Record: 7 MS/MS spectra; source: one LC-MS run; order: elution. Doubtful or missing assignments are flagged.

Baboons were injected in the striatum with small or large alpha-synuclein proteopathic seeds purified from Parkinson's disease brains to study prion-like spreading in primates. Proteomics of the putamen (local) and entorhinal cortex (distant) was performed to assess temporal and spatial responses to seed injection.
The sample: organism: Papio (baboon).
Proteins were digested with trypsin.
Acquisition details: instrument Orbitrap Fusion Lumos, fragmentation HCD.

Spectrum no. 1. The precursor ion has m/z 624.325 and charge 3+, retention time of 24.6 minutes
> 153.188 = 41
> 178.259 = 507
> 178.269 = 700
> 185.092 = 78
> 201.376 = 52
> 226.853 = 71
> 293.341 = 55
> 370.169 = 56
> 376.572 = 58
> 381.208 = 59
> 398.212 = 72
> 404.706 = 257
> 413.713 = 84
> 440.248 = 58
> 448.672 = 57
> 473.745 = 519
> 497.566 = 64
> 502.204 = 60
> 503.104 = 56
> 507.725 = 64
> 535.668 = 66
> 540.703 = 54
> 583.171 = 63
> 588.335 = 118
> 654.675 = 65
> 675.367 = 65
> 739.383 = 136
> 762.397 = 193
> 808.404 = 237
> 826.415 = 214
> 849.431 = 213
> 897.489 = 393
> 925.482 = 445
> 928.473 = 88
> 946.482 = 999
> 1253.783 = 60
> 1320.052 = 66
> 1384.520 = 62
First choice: TQGR(me)GGPASVPSSSPGTSVK
ID confidence: 35%
Neutral mass: 1869.953 Da
Explained peaks:
> 153.188 = 41 = ?
> 178.259 = 507 = ?
> 178.269 = 700 = ?
> 185.092 = 78 = internal PS
> 201.376 = 52 = ?
> 226.853 = 71 = ?
> 293.341 = 55 = ?
> 370.169 = 56 = ?
> 376.572 = 58 = ?
> 381.208 = 59 = ?
> 398.212 = 72 = ?
> 404.706 = 257 = b9-H2O 2+
> 413.713 = 84 = b9 2+
> 440.248 = 58 = ?
> 448.672 = 57 = ?
> 473.745 = 519 = y10 2+
> 497.566 = 64 = ?
> 502.204 = 60 = ?
> 503.104 = 56 = ?
> 507.725 = 64 = ?
> 535.668 = 66 = ?
> 540.703 = 54 = ?
> 583.171 = 63 = ?
> 588.335 = 118 = y6
> 654.675 = 65 = ?
> 675.367 = 65 = y7
> 739.383 = 136 = b8
> 762.397 = 193 = y8
> 808.404 = 237 = b9-H2O
> 826.415 = 214 = b9
> 849.431 = 213 = y9
> 897.489 = 393 = a10
> 925.482 = 445 = b10
> 928.473 = 88 = y10-H2O
> 946.482 = 999 = y10
> 1253.783 = 60 = ?
> 1320.052 = 66 = ?
> 1384.520 = 62 = ?

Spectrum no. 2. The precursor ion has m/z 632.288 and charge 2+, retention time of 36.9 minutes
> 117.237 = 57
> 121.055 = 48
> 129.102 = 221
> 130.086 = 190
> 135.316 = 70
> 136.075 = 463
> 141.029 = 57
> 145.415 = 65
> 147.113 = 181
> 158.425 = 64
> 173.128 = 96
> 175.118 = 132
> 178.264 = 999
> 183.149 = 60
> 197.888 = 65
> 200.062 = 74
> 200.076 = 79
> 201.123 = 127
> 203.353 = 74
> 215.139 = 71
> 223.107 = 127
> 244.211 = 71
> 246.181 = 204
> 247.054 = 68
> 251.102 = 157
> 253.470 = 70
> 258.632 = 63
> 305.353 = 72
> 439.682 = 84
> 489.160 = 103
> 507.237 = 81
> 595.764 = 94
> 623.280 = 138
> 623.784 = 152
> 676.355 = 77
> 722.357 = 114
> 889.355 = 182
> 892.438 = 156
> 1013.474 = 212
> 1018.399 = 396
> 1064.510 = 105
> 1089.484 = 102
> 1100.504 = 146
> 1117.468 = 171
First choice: YSTDVSVDEVK and a sodium ion in place of a proton (+21.982 Da), position not fixed by the fragments
ID confidence: 90%
Neutral mass: 1262.561 Da
Explained peaks:
> 117.237 = 57 = ?
> 121.055 = 48 = ?
> 129.102 = 221 = y1-H2O
> 130.086 = 190 = y1-NH3
> 135.316 = 70 = ?
> 136.075 = 463 = immonium Y
> 141.029 = 57 = ?
> 145.415 = 65 = ?
> 147.113 = 181 = y1
> 158.425 = 64 = ?
> 173.128 = 96 = ?
> 175.118 = 132 = ?
> 178.264 = 999 = ?
> 183.149 = 60 = ?
> 197.888 = 65 = ?
> 200.062 = 74 = ?
> 200.076 = 79 = ?
> 201.123 = 127 = ?
> 203.353 = 74 = ?
> 215.139 = 71 = ?
> 223.107 = 127 = a2
> 244.211 = 71 = ?
> 246.181 = 204 = y2
> 247.054 = 68 = ?
> 251.102 = 157 = b2
> 253.470 = 70 = ?
> 258.632 = 63 = ?
> 305.353 = 72 = ?
> 439.682 = 84 = ?
> 489.160 = 103 = b4
> 507.237 = 81 = y9 2+
> 595.764 = 94 = ?
> 623.280 = 138 = precursor-H2O 2+
> 623.784 = 152 = precursor-NH3 2+
> 676.355 = 77 = y6
> 722.357 = 114 = ?
> 889.355 = 182 = b8
> 892.438 = 156 = ?
> 1013.474 = 212 = y9
> 1018.399 = 396 = b9
> 1064.510 = 105 = ?
> 1089.484 = 102 = ?
> 1100.504 = 146 = y10
> 1117.468 = 171 = b10

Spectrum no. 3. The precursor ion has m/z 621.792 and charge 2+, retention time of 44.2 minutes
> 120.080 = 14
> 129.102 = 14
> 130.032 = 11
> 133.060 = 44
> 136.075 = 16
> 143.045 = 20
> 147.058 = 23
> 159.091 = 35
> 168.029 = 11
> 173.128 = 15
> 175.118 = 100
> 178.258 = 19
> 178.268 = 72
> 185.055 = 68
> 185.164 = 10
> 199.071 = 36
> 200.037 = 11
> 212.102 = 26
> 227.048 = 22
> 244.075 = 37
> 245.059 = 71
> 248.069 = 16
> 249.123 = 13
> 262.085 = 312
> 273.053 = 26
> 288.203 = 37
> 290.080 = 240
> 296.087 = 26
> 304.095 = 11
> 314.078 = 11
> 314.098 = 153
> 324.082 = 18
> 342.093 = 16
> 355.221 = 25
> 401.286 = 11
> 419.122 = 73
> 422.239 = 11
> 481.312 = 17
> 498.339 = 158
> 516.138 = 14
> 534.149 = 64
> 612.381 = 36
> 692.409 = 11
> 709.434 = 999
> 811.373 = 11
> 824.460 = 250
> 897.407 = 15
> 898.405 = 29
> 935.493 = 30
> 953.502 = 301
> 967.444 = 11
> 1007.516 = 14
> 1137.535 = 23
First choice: not identified
Neutral mass: 1241.569 Da

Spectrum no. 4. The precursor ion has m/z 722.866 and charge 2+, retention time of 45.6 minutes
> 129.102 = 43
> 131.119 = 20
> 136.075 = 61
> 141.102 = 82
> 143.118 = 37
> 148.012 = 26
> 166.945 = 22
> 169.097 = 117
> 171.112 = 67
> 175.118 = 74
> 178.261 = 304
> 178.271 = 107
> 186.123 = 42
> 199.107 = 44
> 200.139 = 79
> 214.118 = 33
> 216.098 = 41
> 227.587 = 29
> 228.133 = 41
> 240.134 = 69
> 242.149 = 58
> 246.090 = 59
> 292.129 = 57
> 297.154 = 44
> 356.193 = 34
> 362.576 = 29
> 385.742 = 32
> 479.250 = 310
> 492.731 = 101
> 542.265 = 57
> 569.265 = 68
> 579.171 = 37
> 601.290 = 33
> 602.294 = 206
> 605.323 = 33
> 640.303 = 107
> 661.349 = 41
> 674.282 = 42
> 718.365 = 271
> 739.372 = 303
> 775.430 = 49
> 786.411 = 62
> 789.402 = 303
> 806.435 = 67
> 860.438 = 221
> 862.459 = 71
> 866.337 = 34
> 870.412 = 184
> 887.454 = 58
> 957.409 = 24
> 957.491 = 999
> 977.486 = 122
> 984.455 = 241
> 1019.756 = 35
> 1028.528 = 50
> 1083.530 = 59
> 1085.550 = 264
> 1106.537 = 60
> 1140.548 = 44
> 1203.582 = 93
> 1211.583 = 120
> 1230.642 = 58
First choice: LGAPEN(deam)SGISTLER
ID confidence: 90%
Monoisotopic mass: 1443.7205 Da | Neutral mass: 1443.717 Da
Explained peaks:
> 129.102 = 43 = ?
> 131.119 = 20 = ?
> 136.075 = 61 = ?
> 141.102 = 82 = ?
> 143.118 = 37 = a2
> 148.012 = 26 = ?
> 166.945 = 22 = ?
> 169.097 = 117 = ?
> 171.112 = 67 = b2
> 175.118 = 74 = y1
> 178.261 = 304 = ?
> 178.271 = 107 = ?
> 186.123 = 42 = ?
> 199.107 = 44 = ?
> 200.139 = 79 = ?
> 214.118 = 33 = ?
> 216.098 = 41 = ?
> 227.587 = 29 = ?
> 228.133 = 41 = ?
> 240.134 = 69 = ?
> 242.149 = 58 = b3
> 246.090 = 59 = ?
> 292.129 = 57 = ?
> 297.154 = 44 = ?
> 356.193 = 34 = ?
> 362.576 = 29 = ?
> 385.742 = 32 = ?
> 479.250 = 310 = ?
> 492.731 = 101 = ?
> 542.265 = 57 = ?
> 569.265 = 68 = ?
> 579.171 = 37 = ?
> 601.290 = 33 = ?
> 602.294 = 206 = y11 2+
> 605.323 = 33 = y5
> 640.303 = 107 = ?
> 661.349 = 41 = ?
> 674.282 = 42 = ?
> 718.365 = 271 = ?
> 739.372 = 303 = ?
> 775.430 = 49 = y7
> 786.411 = 62 = ?
> 789.402 = 303 = ?
> 806.435 = 67 = ?
> 860.438 = 221 = ?
> 862.459 = 71 = y8
> 866.337 = 34 = ?
> 870.412 = 184 = ?
> 887.454 = 58 = ?
> 957.409 = 24 = ?
> 957.491 = 999 = ?
> 977.486 = 122 = y9
> 984.455 = 241 = ?
> 1019.756 = 35 = ?
> 1028.528 = 50 = ?
> 1083.530 = 59 = ?
> 1085.550 = 264 = ?
> 1106.537 = 60 = y10
> 1140.548 = 44 = ?
> 1203.582 = 93 = y11
> 1211.583 = 120 = ?
> 1230.642 = 58 = ?

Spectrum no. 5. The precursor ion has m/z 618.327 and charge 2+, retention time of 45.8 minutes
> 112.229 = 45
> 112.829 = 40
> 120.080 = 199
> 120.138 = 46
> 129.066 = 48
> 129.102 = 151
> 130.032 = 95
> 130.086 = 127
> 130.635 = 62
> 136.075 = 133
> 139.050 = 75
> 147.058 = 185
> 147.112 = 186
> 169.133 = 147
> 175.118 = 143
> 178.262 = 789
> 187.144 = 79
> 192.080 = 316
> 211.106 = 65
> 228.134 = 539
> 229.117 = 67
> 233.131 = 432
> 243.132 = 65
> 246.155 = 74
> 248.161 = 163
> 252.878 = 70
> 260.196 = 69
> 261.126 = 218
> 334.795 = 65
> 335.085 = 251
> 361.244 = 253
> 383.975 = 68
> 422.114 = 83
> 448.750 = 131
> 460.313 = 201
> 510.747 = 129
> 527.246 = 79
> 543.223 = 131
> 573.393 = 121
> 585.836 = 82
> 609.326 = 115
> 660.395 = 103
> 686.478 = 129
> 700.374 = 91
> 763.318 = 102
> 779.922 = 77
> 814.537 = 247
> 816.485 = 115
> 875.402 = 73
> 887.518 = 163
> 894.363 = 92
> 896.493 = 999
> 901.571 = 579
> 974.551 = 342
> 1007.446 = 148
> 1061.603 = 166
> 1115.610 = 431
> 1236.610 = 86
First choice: C(pam)C(cam)SGAIIVLTK
ID confidence: 90%
Monoisotopic mass: 1234.6414 Da | Neutral mass: 1234.639 Da
Explained peaks:
> 112.229 = 45 = ?
> 112.829 = 40 = ?
> 120.080 = 199 = ?
> 120.138 = 46 = ?
> 129.066 = 48 = ?
> 129.102 = 151 = y1-H2O
> 130.032 = 95 = ?
> 130.086 = 127 = y1-NH3
> 130.635 = 62 = ?
> 136.075 = 133 = ?
> 139.050 = 75 = ?
> 147.058 = 185 = a1
> 147.112 = 186 = y1
> 169.133 = 147 = ?
> 175.118 = 143 = ?
> 178.262 = 789 = ?
> 187.144 = 79 = ?
> 192.080 = 316 = ?
> 211.106 = 65 = ?
> 228.134 = 539 = ?
> 229.117 = 67 = ?
> 233.131 = 432 = ?
> 243.132 = 65 = ?
> 246.155 = 74 = ?
> 248.161 = 163 = y2
> 252.878 = 70 = ?
> 260.196 = 69 = ?
> 261.126 = 218 = ?
> 334.795 = 65 = ?
> 335.085 = 251 = b2
> 361.244 = 253 = y3
> 383.975 = 68 = ?
> 422.114 = 83 = b3
> 448.750 = 131 = ?
> 460.313 = 201 = y4
> 510.747 = 129 = ?
> 527.246 = 79 = ?
> 543.223 = 131 = ?
> 573.393 = 121 = y5
> 585.836 = 82 = ?
> 609.326 = 115 = precursor-H2O 2+
> 660.395 = 103 = ?
> 686.478 = 129 = y6
> 700.374 = 91 = ?
> 763.318 = 102 = ?
> 779.922 = 77 = ?
> 814.537 = 247 = y8
> 816.485 = 115 = ?
> 875.402 = 73 = b8
> 887.518 = 163 = ?
> 894.363 = 92 = ?
> 896.493 = 999 = ?
> 901.571 = 579 = y9
> 974.551 = 342 = ?
> 1007.446 = 148 = ?
> 1061.603 = 166 = y10
> 1115.610 = 431 = ?
> 1236.610 = 86 = ?

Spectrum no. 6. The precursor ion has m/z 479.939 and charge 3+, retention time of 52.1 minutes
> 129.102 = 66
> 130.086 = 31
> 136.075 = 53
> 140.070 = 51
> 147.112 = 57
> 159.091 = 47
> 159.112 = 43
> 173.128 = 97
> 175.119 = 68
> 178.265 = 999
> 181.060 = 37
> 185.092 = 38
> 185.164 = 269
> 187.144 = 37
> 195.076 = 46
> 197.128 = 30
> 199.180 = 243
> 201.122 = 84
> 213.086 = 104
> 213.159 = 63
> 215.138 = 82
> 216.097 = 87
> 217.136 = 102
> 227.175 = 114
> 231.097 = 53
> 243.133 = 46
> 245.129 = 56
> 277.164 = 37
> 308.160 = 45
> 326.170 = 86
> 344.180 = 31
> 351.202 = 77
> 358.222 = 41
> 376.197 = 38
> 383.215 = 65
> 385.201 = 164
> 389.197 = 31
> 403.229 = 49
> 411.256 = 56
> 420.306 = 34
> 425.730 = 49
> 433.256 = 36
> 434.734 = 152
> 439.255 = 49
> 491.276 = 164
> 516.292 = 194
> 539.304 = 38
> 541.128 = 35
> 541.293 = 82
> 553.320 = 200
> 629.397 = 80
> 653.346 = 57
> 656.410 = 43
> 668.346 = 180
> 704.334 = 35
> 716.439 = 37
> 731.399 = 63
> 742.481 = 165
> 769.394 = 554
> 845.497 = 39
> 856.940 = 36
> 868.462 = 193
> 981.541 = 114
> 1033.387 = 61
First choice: ETLILVTN(deam)GLHAR
ID confidence: 99%
Monoisotopic mass: 1436.7987 Da | Neutral mass: 1436.795 Da
Explained peaks:
> 129.102 = 66 = ?
> 130.086 = 31 = ?
> 136.075 = 53 = ?
> 140.070 = 51 = ?
> 147.112 = 57 = ?
> 159.091 = 47 = ?
> 159.112 = 43 = ?
> 173.128 = 97 = ?
> 175.119 = 68 = y1
> 178.265 = 999 = ?
> 181.060 = 37 = ?
> 185.092 = 38 = ?
> 185.164 = 269 = ?
> 187.144 = 37 = ?
> 195.076 = 46 = ?
> 197.128 = 30 = ?
> 199.180 = 243 = ?
> 201.122 = 84 = ?
> 213.086 = 104 = b2-H2O
> 213.159 = 63 = ?
> 215.138 = 82 = ?
> 216.097 = 87 = ?
> 217.136 = 102 = ?
> 227.175 = 114 = ?
> 231.097 = 53 = b2
> 243.133 = 46 = ?
> 245.129 = 56 = ?
> 277.164 = 37 = y5 2+
> 308.160 = 45 = ?
> 326.170 = 86 = b3-H2O
> 344.180 = 31 = b3
> 351.202 = 77 = ?
> 358.222 = 41 = ?
> 376.197 = 38 = y7-H2O 2+
> 383.215 = 65 = y3
> 385.201 = 164 = y7 2+
> 389.197 = 31 = ?
> 403.229 = 49 = ?
> 411.256 = 56 = ?
> 420.306 = 34 = ?
> 425.730 = 49 = y8-H2O 2+
> 433.256 = 36 = ?
> 434.734 = 152 = y8 2+
> 439.255 = 49 = b4-H2O
> 491.276 = 164 = y9 2+
> 516.292 = 194 = ?
> 539.304 = 38 = y10-NH3 2+
> 541.128 = 35 = ?
> 541.293 = 82 = ?
> 553.320 = 200 = y5
> 629.397 = 80 = ?
> 653.346 = 57 = ?
> 656.410 = 43 = ?
> 668.346 = 180 = y6
> 704.334 = 35 = ?
> 716.439 = 37 = ?
> 731.399 = 63 = ?
> 742.481 = 165 = ?
> 769.394 = 554 = y7
> 845.497 = 39 = ?
> 856.940 = 36 = ?
> 868.462 = 193 = y8
> 981.541 = 114 = y9
> 1033.387 = 61 = ?

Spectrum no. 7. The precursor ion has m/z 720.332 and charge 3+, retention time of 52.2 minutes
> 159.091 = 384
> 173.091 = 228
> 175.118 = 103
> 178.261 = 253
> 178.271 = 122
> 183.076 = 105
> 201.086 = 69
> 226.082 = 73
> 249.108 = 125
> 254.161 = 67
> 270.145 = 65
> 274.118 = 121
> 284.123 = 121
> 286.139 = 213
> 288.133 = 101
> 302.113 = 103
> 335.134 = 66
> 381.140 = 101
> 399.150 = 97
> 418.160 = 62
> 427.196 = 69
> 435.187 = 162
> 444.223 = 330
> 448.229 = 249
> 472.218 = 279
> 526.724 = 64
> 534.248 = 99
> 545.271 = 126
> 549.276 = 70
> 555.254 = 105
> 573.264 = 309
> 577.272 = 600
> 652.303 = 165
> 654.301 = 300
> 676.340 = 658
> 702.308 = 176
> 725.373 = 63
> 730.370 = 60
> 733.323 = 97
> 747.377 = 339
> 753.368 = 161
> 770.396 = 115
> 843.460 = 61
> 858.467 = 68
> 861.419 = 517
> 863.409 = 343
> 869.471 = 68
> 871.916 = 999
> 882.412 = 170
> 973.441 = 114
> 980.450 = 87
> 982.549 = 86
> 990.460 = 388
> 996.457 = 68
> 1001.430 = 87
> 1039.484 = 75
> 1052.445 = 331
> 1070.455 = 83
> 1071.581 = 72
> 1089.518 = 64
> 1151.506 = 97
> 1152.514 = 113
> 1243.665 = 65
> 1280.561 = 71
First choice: EATDPRPC(cam)E(me)VENAVESWR
ID confidence: 80%
Alternatives: EATDPR(me)PC(cam)EVENAVESWR 10%
These differ only in where the modification sits.
Neutral mass: 2157.974 Da
Explained peaks, taking the likeliest candidate:
> 159.091 = 384 = immonium W
> 173.091 = 228 = a2
> 175.118 = 103 = y1
> 178.261 = 253 = ?
> 178.271 = 122 = ?
> 183.076 = 105 = b2-H2O
> 201.086 = 69 = b2
> 226.082 = 73 = ?
> 249.108 = 125 = ?
> 254.161 = 67 = internal PR
> 270.145 = 65 = ?
> 274.118 = 121 = internal SW
> 284.123 = 121 = b3-H2O
> 286.139 = 213 = ?
> 288.133 = 101 = ?
> 302.113 = 103 = ?
> 335.134 = 66 = ?
> 381.140 = 101 = ?
> 399.150 = 97 = b4-H2O
> 418.160 = 62 = ?
> 427.196 = 69 = ?
> 435.187 = 162 = ?
> 444.223 = 330 = ?
> 448.229 = 249 = y3
> 472.218 = 279 = ?
> 526.724 = 64 = b9-H2O 2+
> 534.248 = 99 = ?
> 545.271 = 126 = y9 2+
> 549.276 = 70 = ?
> 555.254 = 105 = ?
> 573.264 = 309 = ?
> 577.272 = 600 = y4
> 652.303 = 165 = b6-H2O
> 654.301 = 300 = internal PRPC(cam)E(me)
> 676.340 = 658 = y5
> 702.308 = 176 = ?
> 725.373 = 63 = ?
> 730.370 = 60 = ?
> 733.323 = 97 = b13-H2O 2+
> 747.377 = 339 = y6
> 753.368 = 161 = internal PRPC(cam)E(me)V
> 770.396 = 115 = ?
> 843.460 = 61 = ?
> 858.467 = 68 = ?
> 861.419 = 517 = y7
> 863.409 = 343 = y14-NH3 2+
> 869.471 = 68 = ?
> 871.916 = 999 = y14 2+
> 882.412 = 170 = ?
> 973.441 = 114 = y8-NH3
> 980.450 = 87 = ?
> 982.549 = 86 = ?
> 990.460 = 388 = y8
> 996.457 = 68 = ?
> 1001.430 = 87 = ?
> 1039.484 = 75 = ?
> 1052.445 = 331 = b9-H2O
> 1070.455 = 83 = b9
> 1071.581 = 72 = ?
> 1089.518 = 64 = ?
> 1151.506 = 97 = b10-H2O
> 1152.514 = 113 = b10-H2O isotope
> 1243.665 = 65 = ?
> 1280.561 = 71 = b11-H2O